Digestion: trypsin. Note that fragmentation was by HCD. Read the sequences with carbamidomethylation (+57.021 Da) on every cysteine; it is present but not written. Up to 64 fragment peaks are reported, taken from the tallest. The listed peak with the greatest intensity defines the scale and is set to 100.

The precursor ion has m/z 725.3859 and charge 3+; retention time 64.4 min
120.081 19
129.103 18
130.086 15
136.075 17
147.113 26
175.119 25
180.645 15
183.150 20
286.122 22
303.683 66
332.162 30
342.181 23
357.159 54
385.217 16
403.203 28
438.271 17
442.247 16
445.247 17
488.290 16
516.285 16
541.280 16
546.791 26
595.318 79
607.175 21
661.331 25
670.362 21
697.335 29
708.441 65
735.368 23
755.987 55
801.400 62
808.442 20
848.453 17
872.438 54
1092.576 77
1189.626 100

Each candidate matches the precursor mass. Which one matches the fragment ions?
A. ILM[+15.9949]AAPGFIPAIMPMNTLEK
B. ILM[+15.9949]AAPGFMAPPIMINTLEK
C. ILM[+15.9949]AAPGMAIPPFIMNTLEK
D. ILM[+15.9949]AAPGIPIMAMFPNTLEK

The answer is C, ILM[+15.9949]AAPGMAIPPFIMNTLEK.

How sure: 99%
Labelled peaks:
  120.081 F immonium
  129.103 y1-H2O
  130.086 y1-NH3
  147.113 y1
  286.122 internal PGM
  332.162 internal LM[+15.9949]A
  342.181 internal PPF
  357.159 internal APGM
  403.203 internal LM[+15.9949]AA
  445.247 b4
  488.290 a5
  516.285 b5
  546.791 y9++
  595.318 y10++
  670.362 b7
  735.368 y6
  801.400 b8
  808.442 b9-CH4SO
  848.453 y7
  872.438 b9
  1092.576 y9
  1189.626 y10